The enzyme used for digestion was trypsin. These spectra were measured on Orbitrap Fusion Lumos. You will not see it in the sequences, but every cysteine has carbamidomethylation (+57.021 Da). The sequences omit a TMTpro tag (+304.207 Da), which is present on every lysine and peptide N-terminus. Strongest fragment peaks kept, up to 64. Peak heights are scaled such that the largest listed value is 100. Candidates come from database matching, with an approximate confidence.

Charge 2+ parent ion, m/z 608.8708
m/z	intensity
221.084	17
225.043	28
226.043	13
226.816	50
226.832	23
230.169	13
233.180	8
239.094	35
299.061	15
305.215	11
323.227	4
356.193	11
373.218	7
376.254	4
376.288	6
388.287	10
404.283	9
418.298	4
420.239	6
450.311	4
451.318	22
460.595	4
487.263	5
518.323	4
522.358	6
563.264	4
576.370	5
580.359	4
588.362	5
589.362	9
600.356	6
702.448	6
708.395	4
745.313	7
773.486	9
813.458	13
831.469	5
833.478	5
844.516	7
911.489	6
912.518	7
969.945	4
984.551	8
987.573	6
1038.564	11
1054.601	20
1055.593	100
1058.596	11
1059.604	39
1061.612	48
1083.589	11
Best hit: VNAIAAPTR
How sure: high
Alternatives: none close
Mods: only the fixed ones; Elemental formula: C47[13C]7H94N14[15N]2O15; Monoisotopic mass: 1215.7260 Da; Precursor error: +0.9 ppm; Matched intensity: 15%; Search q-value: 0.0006; Measured neutral mass: 1215.727 Da; Order not shown by the fragments: P7-R9
Fragment ions: 813.458 = y8 | 305.215 = tag ion | 356.193 = y3-NH3 | 404.283 = b1 | 589.362 = b3 | 773.486 = b5 | 373.218 = y3 | 844.516 = b6 | 702.448 = b4 | 376.288 = a1 | 600.356 = parent-NH3++ | 518.323 = b2